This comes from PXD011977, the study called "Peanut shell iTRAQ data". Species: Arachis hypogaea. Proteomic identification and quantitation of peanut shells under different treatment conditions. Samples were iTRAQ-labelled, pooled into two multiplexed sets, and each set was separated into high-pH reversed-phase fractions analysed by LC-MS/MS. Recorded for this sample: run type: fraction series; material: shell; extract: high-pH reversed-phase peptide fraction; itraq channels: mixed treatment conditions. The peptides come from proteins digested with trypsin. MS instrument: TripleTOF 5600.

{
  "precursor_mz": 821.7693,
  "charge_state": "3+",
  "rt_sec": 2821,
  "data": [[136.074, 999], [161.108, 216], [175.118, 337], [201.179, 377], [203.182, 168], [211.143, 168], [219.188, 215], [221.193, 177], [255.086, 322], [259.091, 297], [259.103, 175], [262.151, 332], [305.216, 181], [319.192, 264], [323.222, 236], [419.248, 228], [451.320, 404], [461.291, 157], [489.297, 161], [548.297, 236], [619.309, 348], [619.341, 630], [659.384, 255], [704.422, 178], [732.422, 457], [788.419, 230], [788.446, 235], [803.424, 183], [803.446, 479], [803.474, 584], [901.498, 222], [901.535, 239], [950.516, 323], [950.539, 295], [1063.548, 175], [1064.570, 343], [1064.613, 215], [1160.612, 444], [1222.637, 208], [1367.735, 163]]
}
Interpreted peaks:
136.074 Y immonium
175.118 y1
419.248 b1
548.297 b2
619.341 b3
659.384 y6
704.422 a4
732.422 b4
788.419 y7
803.446 b5
901.498 y8
950.516 b6
1064.570 y9
1222.637 y11
Suggested sequence: [iTRAQ8plex]-NEAIAFYQSAYIENVTGLR [99%]
Modifications: an iTRAQ 8-plex tag on the N-terminus
Chemical formula: C104[13C]7H171N28[15N]O34
Theoretical neutral mass: 2462.2748 Da
Error: +4.6 ppm
Intensity explained: 43%
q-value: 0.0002
Measured neutral mass: 2462.286 Da
Stretches of unproven order: Y7-Q8, S9-A10, N14-L18